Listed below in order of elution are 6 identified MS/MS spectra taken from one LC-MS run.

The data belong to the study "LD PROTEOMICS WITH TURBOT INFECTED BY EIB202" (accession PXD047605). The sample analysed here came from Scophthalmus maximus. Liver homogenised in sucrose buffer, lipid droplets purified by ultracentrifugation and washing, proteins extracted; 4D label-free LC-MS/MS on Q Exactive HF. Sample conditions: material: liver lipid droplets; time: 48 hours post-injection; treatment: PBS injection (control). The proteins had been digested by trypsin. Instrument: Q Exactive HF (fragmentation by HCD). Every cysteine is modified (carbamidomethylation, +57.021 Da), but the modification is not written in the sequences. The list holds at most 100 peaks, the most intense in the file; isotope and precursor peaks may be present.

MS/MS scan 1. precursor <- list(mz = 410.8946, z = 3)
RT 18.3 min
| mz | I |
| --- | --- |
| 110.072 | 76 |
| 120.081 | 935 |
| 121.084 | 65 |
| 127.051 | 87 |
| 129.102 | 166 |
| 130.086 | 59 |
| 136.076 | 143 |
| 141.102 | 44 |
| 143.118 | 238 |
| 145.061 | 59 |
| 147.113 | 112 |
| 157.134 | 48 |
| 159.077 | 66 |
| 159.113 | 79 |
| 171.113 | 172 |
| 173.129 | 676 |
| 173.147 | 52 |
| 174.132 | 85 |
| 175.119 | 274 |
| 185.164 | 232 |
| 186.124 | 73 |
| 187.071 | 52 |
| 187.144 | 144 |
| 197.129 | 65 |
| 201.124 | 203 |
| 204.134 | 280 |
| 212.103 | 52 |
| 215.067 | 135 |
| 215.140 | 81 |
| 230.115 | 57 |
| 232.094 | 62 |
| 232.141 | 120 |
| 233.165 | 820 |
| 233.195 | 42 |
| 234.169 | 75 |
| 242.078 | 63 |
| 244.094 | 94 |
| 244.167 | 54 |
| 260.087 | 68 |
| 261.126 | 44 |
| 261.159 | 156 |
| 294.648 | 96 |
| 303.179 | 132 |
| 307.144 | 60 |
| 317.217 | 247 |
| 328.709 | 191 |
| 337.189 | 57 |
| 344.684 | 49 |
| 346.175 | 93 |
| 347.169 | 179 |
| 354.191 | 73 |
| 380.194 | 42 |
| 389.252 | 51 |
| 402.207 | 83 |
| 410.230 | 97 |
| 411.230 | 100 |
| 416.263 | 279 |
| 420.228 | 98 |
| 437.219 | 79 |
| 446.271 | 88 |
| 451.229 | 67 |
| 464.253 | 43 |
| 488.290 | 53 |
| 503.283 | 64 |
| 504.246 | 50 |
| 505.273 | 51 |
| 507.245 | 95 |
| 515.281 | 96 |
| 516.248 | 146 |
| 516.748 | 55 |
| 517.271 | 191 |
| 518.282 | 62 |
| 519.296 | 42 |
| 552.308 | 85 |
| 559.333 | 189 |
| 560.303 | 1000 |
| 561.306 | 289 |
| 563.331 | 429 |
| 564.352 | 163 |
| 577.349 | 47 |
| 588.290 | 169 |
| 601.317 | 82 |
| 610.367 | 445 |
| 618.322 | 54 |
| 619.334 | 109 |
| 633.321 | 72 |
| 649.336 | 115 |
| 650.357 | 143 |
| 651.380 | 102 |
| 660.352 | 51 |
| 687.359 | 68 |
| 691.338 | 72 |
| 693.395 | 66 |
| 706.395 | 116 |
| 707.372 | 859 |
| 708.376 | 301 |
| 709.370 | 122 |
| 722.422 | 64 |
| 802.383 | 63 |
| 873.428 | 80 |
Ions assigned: [(175.119, "y1"), (187.144, "a2"), (197.129, "b2-18"), (215.140, "b2"), (232.141, "y2"), (347.169, "y3"), (517.271, "y5"), (601.317, "b5")]
Best hit: TLKEELGIDGR
Posterior probability: 0.90
Backbone bonds with an ion: 6 of 10

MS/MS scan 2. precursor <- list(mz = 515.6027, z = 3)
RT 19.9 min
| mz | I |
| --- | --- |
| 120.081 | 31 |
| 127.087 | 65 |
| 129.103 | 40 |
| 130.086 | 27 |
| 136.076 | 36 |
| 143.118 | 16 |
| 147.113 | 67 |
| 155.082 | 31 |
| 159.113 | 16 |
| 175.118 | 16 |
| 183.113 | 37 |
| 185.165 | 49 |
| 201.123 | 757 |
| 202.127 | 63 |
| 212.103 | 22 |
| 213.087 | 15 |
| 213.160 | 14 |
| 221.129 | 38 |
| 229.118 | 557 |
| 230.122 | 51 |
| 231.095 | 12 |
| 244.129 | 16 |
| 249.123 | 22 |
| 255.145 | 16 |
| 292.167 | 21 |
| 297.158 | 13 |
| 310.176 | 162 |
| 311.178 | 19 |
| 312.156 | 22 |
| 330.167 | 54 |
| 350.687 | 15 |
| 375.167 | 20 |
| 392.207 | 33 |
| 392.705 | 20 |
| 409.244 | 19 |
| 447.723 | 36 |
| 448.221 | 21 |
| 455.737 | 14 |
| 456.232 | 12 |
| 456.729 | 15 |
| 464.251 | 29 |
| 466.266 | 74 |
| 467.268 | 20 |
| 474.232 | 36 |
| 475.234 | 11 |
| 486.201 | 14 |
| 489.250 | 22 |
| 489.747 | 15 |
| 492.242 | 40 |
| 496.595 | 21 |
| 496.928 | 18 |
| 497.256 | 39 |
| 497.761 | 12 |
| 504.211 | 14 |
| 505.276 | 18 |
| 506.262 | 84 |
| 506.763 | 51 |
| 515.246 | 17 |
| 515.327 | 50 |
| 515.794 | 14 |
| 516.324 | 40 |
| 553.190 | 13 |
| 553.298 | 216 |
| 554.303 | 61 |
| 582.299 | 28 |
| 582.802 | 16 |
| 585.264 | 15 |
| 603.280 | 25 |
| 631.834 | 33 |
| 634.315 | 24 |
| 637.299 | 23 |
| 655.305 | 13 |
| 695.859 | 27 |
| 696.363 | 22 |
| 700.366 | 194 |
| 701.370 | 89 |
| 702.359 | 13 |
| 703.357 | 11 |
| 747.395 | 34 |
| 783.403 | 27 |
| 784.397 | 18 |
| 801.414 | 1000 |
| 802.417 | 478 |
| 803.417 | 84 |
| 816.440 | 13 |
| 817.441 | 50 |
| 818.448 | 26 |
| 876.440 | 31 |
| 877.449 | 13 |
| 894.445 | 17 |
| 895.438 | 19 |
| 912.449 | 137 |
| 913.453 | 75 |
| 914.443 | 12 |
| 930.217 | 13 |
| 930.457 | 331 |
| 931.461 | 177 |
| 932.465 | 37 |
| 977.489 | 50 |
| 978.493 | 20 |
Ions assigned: [(127.087, "a2"), (155.082, "b2"), (175.118, "y1"), (212.103, "b3"), (489.250, "y8(2+)"), (489.747, "y8(2+) isotope"), (496.595, "y14(3+)"), (496.928, "y14(3+) isotope"), (505.276, "y4"), (582.299, "y10(2+)"), (582.802, "y10(2+) isotope"), (631.834, "y11(2+)"), (634.315, "y5"), (695.859, "y13(2+)"), (696.363, "y13(2+) isotope"), (747.395, "y6"), (876.440, "y7"), (877.449, "y7 isotope"), (977.489, "y8"), (978.493, "y8 isotope")]
Best hit: GPGAVSVTELEDSKR
Posterior probability: 0.90
Backbone bonds with an ion: 11 of 14
Likely interfering peptide: VETFSGVYK/2 at m/z 515.27, with y1 147.113, b2 229.118, y2 310.176, b3 330.167, y3 409.244, y4 466.266, y5 553.298, y6 700.366, y7 801.414, y8 930.457

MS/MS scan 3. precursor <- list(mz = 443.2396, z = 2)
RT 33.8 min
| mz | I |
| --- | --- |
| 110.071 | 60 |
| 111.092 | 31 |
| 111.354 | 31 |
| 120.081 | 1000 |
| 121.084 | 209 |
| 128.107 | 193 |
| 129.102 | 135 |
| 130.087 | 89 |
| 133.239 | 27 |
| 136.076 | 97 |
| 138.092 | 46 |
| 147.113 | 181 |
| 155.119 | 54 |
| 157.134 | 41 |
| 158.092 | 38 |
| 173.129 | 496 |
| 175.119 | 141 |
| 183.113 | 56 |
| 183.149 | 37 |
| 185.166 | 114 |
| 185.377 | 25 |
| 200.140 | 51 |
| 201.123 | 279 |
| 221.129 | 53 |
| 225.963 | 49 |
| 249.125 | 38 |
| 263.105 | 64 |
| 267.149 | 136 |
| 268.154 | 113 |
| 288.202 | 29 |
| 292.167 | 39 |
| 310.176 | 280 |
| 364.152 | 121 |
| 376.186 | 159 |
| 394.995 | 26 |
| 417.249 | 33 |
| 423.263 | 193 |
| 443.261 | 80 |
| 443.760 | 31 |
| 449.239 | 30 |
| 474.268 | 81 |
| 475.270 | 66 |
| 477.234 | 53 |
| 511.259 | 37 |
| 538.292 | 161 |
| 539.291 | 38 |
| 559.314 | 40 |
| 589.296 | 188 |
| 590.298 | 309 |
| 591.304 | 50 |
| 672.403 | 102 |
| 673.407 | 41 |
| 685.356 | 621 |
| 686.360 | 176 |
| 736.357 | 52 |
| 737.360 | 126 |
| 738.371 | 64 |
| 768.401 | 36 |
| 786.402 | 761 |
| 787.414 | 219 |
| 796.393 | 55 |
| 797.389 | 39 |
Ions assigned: [(120.081, "Imm-F"), (121.084, "Imm-F isotope"), (129.102, "y1-18"), (130.087, "y1-17"), (136.076, "Imm-Y"), (147.113, "y1"), (173.129, "a2"), (183.113, "b2-18"), (201.123, "b2"), (221.129, "internal TF-28"), (249.125, "internal TF"), (263.105, "internal FD"), (292.167, "y2-18"), (310.176, "y2"), (364.152, "internal TFD"), (376.186, "internal FDL"), (423.263, "y3"), (477.234, "internal TFDL"), (538.292, "y4"), (539.291, "y4 isotope"), (685.356, "y5"), (686.360, "y5 isotope"), (786.402, "y6")]
Best hit: VTFDLYK
Posterior probability: 0.99
Backbone bonds with an ion: 6 of 6

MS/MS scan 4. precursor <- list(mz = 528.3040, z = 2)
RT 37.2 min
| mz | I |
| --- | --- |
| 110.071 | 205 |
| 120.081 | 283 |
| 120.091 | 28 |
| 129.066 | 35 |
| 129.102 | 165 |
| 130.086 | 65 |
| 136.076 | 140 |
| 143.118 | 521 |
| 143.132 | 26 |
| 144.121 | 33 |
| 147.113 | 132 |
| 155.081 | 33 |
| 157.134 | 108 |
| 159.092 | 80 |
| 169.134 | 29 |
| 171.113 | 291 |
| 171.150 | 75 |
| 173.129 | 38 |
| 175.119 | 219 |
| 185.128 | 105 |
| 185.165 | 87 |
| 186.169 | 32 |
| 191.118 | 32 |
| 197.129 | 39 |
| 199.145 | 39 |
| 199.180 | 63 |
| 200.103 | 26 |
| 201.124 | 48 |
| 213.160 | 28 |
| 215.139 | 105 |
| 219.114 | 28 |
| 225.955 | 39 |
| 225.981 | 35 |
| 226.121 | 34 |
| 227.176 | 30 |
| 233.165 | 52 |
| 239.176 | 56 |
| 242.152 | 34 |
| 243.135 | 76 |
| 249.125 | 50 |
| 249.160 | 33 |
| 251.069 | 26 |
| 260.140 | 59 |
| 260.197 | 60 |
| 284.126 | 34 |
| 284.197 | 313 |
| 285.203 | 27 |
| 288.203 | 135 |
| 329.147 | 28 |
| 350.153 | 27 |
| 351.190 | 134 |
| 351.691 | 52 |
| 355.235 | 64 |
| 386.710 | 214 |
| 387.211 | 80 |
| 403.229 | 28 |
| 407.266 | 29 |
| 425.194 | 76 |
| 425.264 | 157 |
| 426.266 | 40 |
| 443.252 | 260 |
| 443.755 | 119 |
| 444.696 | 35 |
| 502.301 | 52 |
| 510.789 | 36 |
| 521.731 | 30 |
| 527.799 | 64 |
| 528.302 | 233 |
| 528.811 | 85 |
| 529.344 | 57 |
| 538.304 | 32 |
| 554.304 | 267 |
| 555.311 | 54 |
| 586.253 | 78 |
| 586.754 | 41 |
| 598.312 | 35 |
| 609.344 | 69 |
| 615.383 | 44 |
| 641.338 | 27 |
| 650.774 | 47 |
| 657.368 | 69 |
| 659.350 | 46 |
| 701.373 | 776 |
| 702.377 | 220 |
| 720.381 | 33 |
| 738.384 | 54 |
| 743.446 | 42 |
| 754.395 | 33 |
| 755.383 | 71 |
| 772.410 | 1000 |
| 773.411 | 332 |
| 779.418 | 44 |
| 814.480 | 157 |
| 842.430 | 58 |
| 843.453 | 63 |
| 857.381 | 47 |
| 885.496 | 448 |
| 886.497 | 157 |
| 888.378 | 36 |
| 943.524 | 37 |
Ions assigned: [(110.071, "Imm-H"), (120.081, "Imm-F"), (143.118, "a2"), (144.121, "a2 isotope"), (157.134, "internal LA-28"), (171.113, "b2"), (175.119, "y1"), (185.128, "internal LA"), (191.118, "internal AF-28"), (199.180, "internal LL-28"), (219.114, "internal AF"), (227.176, "internal LL"), (284.197, "b3"), (285.203, "b3 isotope"), (288.203, "y2"), (351.190, "y5(2+)"), (351.691, "y5(2+) isotope"), (355.235, "b4"), (386.710, "y6(2+)"), (387.211, "y6(2+) isotope"), (425.264, "y3"), (426.266, "y3 isotope"), (443.252, "y7(2+)"), (443.755, "y7(2+) isotope"), (502.301, "b5"), (528.302, "precursor(2+)"), (554.304, "y4"), (701.373, "y5"), (702.377, "y5 isotope"), (754.395, "y6-18"), (755.383, "y6-17"), (772.410, "y6"), (773.411, "y6 isotope"), (885.496, "y7"), (886.497, "y7 isotope")]
Best hit: GLLAFEHLR
Posterior probability: 0.99
Backbone bonds with an ion: 7 of 8
Likely interfering peptide: LEAQLVDLR/2 at m/z 528.80, with b2 243.135, y3 403.229, b5 555.311, y5 615.383, y6 743.446, y7 814.480, y8 943.524

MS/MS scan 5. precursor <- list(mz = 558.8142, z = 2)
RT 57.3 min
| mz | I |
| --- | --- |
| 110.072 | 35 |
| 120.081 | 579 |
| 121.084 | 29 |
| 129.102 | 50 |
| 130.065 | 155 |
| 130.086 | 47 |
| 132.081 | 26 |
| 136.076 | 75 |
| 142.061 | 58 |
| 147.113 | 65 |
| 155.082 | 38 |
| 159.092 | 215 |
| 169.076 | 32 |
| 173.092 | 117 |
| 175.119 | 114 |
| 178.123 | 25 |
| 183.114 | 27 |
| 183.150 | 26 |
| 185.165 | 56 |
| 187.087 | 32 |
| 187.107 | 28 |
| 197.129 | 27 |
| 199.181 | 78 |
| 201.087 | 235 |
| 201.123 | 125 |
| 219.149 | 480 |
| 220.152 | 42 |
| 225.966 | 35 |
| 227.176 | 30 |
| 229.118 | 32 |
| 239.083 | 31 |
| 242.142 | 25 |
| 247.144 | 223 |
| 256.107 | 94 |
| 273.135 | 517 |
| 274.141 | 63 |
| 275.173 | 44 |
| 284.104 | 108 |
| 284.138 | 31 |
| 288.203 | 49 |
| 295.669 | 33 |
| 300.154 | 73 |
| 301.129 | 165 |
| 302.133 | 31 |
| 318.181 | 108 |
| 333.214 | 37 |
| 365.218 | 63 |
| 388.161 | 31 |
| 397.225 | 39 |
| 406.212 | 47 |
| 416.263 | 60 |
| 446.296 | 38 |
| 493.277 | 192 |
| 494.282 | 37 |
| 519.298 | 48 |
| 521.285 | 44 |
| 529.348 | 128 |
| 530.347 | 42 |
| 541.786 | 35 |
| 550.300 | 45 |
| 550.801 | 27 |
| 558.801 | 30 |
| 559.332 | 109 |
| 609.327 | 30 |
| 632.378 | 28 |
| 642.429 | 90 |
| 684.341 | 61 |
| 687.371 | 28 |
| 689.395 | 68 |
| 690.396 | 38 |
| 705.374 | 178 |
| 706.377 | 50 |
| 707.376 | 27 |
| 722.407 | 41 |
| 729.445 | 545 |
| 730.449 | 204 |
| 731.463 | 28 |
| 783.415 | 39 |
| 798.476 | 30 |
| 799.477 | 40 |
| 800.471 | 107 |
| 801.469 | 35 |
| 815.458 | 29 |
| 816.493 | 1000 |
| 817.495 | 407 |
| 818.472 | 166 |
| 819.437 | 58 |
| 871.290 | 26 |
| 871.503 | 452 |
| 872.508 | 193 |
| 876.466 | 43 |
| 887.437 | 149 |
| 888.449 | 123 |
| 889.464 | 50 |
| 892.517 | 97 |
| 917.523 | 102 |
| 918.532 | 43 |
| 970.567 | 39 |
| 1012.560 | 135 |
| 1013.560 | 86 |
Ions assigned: [(159.092, "Imm-W"), (175.119, "y1"), (273.135, "a2"), (274.141, "a2 isotope"), (284.104, "b2-17"), (288.203, "y2"), (301.129, "b2"), (302.133, "b2 isotope"), (388.161, "b3"), (416.263, "y3"), (493.277, "y8-17(2+)"), (529.348, "y4"), (530.347, "y4 isotope"), (550.300, "precursor-17(2+)"), (550.801, "precursor-17(2+) isotope"), (642.429, "y5"), (684.341, "b6-17"), (798.476, "y7-18"), (816.493, "y7"), (817.495, "y7 isotope")]
Best hit: NWSSLLQLR
Posterior probability: 0.99
Backbone bonds with an ion: 7 of 8

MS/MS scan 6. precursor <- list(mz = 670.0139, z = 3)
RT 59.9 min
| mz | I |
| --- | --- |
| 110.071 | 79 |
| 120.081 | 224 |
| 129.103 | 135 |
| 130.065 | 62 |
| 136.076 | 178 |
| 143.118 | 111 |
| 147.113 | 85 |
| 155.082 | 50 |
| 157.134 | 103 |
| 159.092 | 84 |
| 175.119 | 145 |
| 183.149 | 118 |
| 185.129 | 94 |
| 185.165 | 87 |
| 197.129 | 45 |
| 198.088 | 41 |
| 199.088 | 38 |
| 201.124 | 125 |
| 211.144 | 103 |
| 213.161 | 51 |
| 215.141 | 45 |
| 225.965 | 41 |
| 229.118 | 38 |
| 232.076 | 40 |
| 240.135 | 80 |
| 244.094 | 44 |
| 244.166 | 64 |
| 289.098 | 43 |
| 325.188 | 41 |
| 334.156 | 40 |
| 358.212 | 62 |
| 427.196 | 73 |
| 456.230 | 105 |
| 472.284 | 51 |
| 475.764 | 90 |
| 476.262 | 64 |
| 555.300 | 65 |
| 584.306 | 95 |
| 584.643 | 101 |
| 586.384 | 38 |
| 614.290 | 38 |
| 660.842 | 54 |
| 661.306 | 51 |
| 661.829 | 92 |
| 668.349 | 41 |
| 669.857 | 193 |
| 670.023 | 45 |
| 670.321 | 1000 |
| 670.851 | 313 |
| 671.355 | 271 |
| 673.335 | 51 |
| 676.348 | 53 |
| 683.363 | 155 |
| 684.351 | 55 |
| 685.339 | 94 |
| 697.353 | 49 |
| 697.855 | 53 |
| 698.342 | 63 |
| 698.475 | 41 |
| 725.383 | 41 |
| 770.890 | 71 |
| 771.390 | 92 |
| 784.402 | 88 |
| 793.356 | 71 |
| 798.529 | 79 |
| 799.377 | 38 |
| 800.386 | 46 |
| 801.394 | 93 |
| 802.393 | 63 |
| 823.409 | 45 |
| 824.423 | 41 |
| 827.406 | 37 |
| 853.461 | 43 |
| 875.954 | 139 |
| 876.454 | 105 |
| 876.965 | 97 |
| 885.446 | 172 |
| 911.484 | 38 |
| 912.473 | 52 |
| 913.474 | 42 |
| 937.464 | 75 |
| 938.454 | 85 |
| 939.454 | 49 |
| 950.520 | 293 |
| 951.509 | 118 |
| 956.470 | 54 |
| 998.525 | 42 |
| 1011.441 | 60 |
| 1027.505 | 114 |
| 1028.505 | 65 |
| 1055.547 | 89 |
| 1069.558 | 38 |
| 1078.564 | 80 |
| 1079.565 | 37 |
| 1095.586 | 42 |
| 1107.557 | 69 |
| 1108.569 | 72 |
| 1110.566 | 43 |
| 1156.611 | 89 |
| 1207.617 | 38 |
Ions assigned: [(110.071, "Imm-H"), (120.081, "Imm-F"), (159.092, "Imm-W"), (175.119, "y1"), (240.135, "b3-18"), (358.212, "internal PLF"), (456.230, "y4"), (475.764, "y9(2+)"), (476.262, "y9(2+) isotope"), (555.300, "y5"), (584.306, "y15(3+)"), (584.643, "y15(3+) isotope"), (673.335, "internal PLFWE"), (683.363, "y6"), (697.353, "y12(2+)"), (697.855, "y12(2+) isotope"), (770.890, "y13(2+)"), (771.390, "y13(2+) isotope"), (801.394, "internal PLFWEQ"), (802.393, "internal PLFWEQ isotope"), (853.461, "y8"), (875.954, "y15(2+)"), (876.454, "y15(2+) isotope"), (912.473, "b8-18"), (913.474, "b8-18 isotope"), (950.520, "y9"), (1078.564, "y10"), (1079.565, "y10 isotope"), (1207.617, "y11")]
Best hit: GSIPLFWEQPGIQVGSHR
Posterior probability: 0.90
Backbone bonds with an ion: 11 of 17